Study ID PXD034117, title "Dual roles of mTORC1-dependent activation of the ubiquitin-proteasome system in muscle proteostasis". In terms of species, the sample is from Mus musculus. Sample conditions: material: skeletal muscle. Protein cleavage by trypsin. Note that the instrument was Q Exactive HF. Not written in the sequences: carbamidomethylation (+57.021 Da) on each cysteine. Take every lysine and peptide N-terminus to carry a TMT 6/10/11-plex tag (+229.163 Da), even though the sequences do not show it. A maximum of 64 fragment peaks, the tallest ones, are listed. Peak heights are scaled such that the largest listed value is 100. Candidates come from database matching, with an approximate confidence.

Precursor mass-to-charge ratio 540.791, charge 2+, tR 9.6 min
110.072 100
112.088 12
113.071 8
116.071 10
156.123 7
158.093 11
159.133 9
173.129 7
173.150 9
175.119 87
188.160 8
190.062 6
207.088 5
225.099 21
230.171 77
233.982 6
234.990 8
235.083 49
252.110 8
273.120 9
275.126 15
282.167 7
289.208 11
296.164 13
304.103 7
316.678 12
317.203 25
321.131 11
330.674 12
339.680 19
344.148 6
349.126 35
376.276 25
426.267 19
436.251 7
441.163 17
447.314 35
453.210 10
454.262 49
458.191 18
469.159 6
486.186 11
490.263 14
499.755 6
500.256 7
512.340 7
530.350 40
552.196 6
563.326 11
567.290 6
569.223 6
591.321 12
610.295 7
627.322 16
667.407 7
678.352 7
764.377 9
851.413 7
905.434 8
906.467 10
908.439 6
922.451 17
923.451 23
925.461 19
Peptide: SHHSLDR
Posterior probability: 0.99
Competing matches: none in contention
Modifications: only the fixed ones
Theoretical neutral mass: 1079.5675 Da
Cleavages seen: 5 of 6
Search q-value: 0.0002
Protein match: Fatty acid synthase (Fasn, P19096)
Protein positions: 2400-2406
Protein's organism: Mus musculus
Order not shown by the fragments: L5-D6
Identified fragments: 110.072 = H immonium | 112.088 = R-NH3 immonium | 158.093 = y1-NH3+ | 175.119 = y1+ | 207.088 = internal HS-H2O | 225.099 = internal HS | 230.171 = whole tag | 273.120 = y2-NH3+ | 275.126 = internal HH | 289.208 = a1+ | 317.203 = b1+ | 330.674 = b4-H2O++ | 339.680 = b4++ | 426.267 = a2+ | 436.251 = b2-H2O+ | 453.210 = internal HSLD | 454.262 = b2+ | 490.263 = y4+ | 563.326 = a3+ | 591.321 = b3+ | 610.295 = y5-NH3+ | 627.322 = y5+ | 678.352 = b4+ | 764.377 = y6+ | 906.467 = b6+